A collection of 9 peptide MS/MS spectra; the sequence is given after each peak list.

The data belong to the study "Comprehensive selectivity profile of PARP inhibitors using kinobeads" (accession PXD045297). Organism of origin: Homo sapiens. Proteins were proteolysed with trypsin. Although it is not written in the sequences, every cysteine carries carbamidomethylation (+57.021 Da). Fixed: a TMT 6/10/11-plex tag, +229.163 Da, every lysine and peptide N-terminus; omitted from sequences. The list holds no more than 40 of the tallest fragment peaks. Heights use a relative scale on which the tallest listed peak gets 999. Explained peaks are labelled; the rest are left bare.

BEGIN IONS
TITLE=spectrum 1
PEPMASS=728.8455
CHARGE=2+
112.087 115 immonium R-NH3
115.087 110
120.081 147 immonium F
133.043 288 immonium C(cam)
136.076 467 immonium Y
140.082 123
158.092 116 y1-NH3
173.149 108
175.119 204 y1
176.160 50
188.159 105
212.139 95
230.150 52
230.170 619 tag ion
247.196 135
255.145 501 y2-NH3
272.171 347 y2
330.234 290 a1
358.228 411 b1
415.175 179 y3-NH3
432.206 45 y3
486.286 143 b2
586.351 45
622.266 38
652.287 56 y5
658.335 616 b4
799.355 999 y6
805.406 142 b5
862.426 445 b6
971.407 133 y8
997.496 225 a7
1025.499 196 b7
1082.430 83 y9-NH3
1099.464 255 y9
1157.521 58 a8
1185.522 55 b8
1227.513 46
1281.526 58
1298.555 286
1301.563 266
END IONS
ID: QQGDFGYCPR [99%]
Modifications: only the fixed ones; Chemical formula: C60[13C]4H94N17[15N]O19S; Bond coverage: 8 of 9; Order taken from the database: G3-D4

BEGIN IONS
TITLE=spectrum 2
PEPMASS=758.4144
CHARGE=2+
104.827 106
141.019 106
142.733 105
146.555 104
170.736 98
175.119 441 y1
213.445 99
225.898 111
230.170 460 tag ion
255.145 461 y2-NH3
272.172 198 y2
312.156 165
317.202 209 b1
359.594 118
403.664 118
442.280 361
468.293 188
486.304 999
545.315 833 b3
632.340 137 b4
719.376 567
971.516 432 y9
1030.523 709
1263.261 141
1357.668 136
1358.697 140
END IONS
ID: SVESLLSDSPPR [85%]
Modifications: only the fixed ones; Chemical formula: C62[13C]4H111N16[15N]O23; Bond coverage: 5 of 11; Order taken from the database: V2-E3, L5-P10

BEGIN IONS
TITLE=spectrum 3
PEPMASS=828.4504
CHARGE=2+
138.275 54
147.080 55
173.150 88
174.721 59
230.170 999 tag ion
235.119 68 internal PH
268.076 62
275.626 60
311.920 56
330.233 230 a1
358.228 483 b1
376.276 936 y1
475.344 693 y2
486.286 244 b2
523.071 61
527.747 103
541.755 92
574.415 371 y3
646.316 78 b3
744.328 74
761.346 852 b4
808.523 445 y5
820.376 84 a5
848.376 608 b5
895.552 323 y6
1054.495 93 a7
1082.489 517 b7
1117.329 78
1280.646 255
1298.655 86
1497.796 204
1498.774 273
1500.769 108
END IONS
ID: QQCDSPHVVK [99%]
Modifications: only the fixed ones; Chemical formula: C65[13C]8H120N18[15N]2O21S; Bond coverage: 8 of 9; Order taken from the database: P6-H7

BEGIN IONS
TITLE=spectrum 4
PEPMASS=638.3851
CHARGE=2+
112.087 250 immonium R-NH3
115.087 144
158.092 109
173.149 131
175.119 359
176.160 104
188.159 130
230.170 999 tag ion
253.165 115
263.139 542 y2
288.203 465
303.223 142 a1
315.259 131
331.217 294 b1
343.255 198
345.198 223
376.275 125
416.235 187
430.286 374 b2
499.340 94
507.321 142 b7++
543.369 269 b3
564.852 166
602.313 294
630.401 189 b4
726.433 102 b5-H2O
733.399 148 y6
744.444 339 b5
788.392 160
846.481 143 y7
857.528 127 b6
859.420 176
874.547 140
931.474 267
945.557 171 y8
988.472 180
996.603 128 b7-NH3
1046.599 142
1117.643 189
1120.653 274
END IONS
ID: TVISNLRPF [99%]
Modifications: only the fixed ones; Chemical formula: C56[13C]4H99N14[15N]O15; Bond coverage: 7 of 8; Order taken from the database: P8-F9

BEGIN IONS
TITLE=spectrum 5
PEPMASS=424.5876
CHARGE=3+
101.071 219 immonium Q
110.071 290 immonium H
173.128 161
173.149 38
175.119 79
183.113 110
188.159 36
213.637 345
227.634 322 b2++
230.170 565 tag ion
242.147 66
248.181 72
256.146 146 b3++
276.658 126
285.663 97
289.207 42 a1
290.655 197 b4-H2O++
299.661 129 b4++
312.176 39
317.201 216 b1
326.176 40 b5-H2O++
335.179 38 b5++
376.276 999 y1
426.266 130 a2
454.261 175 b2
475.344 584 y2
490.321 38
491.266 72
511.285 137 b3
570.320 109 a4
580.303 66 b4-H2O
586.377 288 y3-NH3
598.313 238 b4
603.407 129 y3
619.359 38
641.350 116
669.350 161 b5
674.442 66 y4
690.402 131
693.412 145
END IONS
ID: SHGSAQVK [99%]
Modifications: only the fixed ones; Chemical formula: C49[13C]8H96N14[15N]2O16; Bond coverage: 7 of 7; Order taken from the database: none

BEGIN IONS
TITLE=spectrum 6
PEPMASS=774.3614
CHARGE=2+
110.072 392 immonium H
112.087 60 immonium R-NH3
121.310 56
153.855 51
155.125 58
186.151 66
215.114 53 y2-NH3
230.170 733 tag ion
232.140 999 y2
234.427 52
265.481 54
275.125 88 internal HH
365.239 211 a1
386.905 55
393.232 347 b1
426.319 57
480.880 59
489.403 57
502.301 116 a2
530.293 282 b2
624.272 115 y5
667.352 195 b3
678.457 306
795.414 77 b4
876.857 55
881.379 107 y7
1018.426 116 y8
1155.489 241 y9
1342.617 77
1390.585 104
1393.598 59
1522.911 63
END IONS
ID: YHHQEYNDGR [99%]
Modifications: only the fixed ones; Chemical formula: C64[13C]4H95N20[15N]O21; Bond coverage: 6 of 9; Order taken from the database: Y6-D8, G9-R10

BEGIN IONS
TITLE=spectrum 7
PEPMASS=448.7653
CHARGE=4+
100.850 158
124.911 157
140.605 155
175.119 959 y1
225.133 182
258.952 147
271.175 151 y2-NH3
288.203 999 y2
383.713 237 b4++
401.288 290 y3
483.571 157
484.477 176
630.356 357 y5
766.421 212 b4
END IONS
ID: RHENIIGINDIIR [90%]
Modifications: only the fixed ones; Chemical formula: C75[13C]4H135N24[15N]O22; Bond coverage: 5 of 12; Order taken from the database: R1-N4, I5-I8, N9-D10

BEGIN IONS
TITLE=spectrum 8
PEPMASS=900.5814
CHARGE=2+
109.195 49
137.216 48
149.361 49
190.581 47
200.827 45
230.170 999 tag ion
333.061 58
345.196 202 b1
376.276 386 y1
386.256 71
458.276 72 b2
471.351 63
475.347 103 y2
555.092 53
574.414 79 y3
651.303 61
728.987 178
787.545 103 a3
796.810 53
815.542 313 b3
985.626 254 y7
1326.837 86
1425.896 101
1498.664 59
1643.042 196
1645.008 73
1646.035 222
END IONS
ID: DLKPSNIVVK [99%]
Modifications: only the fixed ones; Chemical formula: C74[13C]12H149N16[15N]3O21; Bond coverage: 6 of 9; Order taken from the database: P4-I7

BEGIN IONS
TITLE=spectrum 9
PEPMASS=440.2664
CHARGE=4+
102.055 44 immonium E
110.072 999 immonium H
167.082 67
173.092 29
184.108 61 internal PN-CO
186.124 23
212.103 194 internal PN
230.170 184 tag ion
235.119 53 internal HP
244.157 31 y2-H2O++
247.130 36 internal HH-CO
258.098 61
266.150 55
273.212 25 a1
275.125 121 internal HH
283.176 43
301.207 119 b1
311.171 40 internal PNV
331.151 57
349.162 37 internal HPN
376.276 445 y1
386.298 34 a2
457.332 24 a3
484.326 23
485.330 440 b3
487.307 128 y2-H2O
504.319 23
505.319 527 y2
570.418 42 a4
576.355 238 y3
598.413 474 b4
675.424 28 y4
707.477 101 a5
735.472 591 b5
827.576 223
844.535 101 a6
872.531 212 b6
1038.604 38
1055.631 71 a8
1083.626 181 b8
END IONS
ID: AIAIHHPNVAEK [99%]
Modifications: only the fixed ones; Chemical formula: C74[13C]8H134N20[15N]2O20; Bond coverage: 9 of 11; Order taken from the database: I2-A3, P7-N8